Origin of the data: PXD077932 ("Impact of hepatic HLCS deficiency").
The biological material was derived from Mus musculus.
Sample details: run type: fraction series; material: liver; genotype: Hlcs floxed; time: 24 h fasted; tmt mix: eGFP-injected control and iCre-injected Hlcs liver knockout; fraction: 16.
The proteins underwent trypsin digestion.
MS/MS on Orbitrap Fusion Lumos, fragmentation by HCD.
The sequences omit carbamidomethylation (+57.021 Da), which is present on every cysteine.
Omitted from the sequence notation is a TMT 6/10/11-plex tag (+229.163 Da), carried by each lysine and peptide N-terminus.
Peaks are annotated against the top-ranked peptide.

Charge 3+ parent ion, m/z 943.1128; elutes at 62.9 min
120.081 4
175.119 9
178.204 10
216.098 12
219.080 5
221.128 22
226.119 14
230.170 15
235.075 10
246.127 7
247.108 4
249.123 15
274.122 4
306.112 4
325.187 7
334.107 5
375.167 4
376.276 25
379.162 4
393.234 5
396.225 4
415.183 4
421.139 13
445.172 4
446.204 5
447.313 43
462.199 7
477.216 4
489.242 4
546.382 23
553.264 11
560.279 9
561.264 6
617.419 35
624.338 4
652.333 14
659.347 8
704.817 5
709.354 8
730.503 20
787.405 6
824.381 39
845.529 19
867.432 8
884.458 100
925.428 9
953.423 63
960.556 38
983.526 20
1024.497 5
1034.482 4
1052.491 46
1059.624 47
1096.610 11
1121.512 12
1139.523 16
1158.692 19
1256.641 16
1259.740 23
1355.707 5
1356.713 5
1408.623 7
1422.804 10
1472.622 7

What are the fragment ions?
  175.12 y1 +R
  489.24 y4 +NAE
  560.28 y5 +A
  659.35 y6 +V
  787.41 y7 +Q
  884.46 y8 +P
  983.53 y9 +V
  1096.61 y10 +L
  1256.64 y11 +C
  1355.71 y12 +V
  393.23 b1 +Y
  553.26 b2 +C
  652.33 b3 +V
  709.35 b4 +G
  824.38 b5 +D
  953.42 b6 +E
  1052.49 b7 +V
  1139.52 b8 +S
  1472.62 b11 +M(+15.99)AD
  867.43 y8-NH3
  1034.48 b7-H2O
  1121.51 b8-H2O
  1408.62 b11-CH4SO
  624.34 a3
  925.43 a6
  1024.50 a7
  219.08 int(M(+15.99)A)
  226.12 int(PQ)
  235.08 int(SM(+15.99))
  246.13 int(CL-CO)
  274.12 int(CL)
  306.11 int(SM(+15.99)A)
  325.19 int(VPQ)
  334.11 int(M(+15.99)AD)
  396.23 int(PQVA)
  421.14 int(SM(+15.99)AD)
  230.17 tag ion
  1356.71 y12 isotope

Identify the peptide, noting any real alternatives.
YCVGDEVSM(+15.99)ADVCLVPQVANAER
Reliability: 99%

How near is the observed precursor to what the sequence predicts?
With a calculated m/z of 943.1136, the error comes to -0.8 ppm.

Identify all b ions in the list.
b1, b2, b3, b4, b5, b6, b7, b8 and b11.

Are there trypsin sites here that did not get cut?
Zero missed sites.